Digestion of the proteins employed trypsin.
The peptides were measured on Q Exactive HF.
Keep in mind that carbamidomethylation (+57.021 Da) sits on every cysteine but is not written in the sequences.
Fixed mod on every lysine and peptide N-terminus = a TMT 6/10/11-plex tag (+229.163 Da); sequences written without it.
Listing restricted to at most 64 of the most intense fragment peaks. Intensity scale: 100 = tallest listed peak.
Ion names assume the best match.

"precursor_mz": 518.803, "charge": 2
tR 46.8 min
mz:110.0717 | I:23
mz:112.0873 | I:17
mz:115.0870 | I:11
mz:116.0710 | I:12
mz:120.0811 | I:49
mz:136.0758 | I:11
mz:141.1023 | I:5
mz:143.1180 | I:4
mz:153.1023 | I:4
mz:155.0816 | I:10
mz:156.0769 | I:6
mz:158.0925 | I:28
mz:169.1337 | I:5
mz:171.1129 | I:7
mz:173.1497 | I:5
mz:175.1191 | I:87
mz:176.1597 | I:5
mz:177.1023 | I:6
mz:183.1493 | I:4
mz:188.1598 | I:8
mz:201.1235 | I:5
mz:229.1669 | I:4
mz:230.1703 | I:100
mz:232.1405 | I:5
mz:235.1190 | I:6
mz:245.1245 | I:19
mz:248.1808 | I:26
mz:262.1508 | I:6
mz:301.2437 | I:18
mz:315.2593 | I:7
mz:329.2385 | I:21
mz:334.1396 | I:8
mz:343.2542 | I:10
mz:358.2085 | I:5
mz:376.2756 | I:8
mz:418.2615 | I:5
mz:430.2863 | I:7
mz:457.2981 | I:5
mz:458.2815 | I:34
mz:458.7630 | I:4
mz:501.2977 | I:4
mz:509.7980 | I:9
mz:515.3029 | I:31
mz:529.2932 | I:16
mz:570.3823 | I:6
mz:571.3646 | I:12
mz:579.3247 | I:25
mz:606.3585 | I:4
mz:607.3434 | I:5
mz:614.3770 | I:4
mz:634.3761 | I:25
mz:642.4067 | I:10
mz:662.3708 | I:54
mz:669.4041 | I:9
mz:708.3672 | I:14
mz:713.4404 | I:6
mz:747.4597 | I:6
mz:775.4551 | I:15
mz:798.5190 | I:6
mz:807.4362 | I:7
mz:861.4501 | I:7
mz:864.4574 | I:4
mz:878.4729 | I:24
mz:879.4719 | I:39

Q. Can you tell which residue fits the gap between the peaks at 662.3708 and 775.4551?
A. Between the peaks lies a gap of 113.0843, matching leucine or isoleucine (L/I), for which the residue mass is 113.0841.

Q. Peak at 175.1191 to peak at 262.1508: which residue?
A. A gap of 87.0317 fits serine (S), residue mass 87.0320.

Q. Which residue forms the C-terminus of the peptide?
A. That is arginine (R).

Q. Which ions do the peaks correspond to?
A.
y1 +R: 175.1191
y2 +S: 262.1508
y5 +GFL: 579.3247
y6 +E: 708.3672
b1 +V: 329.2385
b2 +E: 458.2815
b3 +G: 515.3029
b4 +F: 662.3708
b5 +L: 775.4551
y1-17: 158.0925
y2-17: 245.1245
y3-17: 358.2085
a1: 301.2437
a2: 430.2863
a4: 634.3761
a5: 747.4597
precursor-18^2: 509.7980
internal LS: 201.1235
internal EGF: 334.1396
imm. R-17: 112.0873
imm. F: 120.0811
tag ion: 230.1703

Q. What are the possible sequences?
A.
1) VEGFLSR, 99%

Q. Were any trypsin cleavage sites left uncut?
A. Zero missed sites.